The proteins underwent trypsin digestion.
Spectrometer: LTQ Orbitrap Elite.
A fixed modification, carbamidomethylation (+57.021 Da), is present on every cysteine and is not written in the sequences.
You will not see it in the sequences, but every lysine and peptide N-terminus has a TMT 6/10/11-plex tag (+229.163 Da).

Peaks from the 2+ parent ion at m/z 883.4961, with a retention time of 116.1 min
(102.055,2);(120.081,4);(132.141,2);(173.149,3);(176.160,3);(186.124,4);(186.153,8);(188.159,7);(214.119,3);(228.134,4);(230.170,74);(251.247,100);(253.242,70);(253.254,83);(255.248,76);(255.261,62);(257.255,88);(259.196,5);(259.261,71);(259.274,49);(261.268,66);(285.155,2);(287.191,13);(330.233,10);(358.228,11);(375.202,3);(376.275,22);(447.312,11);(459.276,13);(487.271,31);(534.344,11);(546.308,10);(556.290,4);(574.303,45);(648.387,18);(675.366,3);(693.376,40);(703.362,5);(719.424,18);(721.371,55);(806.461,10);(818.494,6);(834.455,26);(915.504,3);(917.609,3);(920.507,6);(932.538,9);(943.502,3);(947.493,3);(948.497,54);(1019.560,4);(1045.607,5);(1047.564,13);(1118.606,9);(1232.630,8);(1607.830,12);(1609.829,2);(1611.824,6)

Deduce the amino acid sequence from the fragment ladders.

Precursor at m/z 883.4961 and 2+, hence neutral mass 1764.978 Da.

y ladder from the C-terminus, baseline water + proton = 19.018:
y1 376.275: +357.257 = K(+229.16)
y2 447.312: +71.037 = A
y3 534.344: +87.032 = S
y4 648.387: +114.043 = N
y5 719.424: +71.037 = A
y6 818.494: +99.070 = V
y7 932.538: +114.044 = N
Last y ion to whole peptide (MH+): 833.45 = an unread stretch

The b series is read from the N-terminus and starts from a proton (1.007):
b1 287.191: +286.184 = G with the terminal +229.16
b2 358.228: +71.037 = A
b3 487.271: +129.043 = E
b4 574.303: +87.032 = S
b5 721.371: +147.068 = F
b6 834.455: +113.084 = L/I
b7 948.497: +114.042 = N
b8 1047.564: +99.067 = V
b9 1118.606: +71.042 = A

The sequence assigned to this spectrum is GAESFINVANSAK, and its computed mass is 1764.978 Da. These steps cannot tell L from I.

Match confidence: 99%
Assigned peaks: 102.06 immonium E, 120.08 immonium F, 230.17 cleaved tag, 259.20 a1, 285.16 int(NVA), 287.19 b1, 330.23 a2, 358.23 b2, 375.20 int(FIN), 376.28 y1, 447.31 y2, 459.28 a3, 487.27 b3, 534.34 y3, 546.31 a4, 556.29 b4-H2O, 574.30 b4, 648.39 y4, 693.38 a5, 703.36 b5-H2O, 719.42 y5, 721.37 b5, 806.46 a6, 818.49 y6, 834.46 b6, 915.50 y7-NH3, 920.51 a7, 932.54 y7, 948.50 b7, 1047.56 b8, 1118.61 b9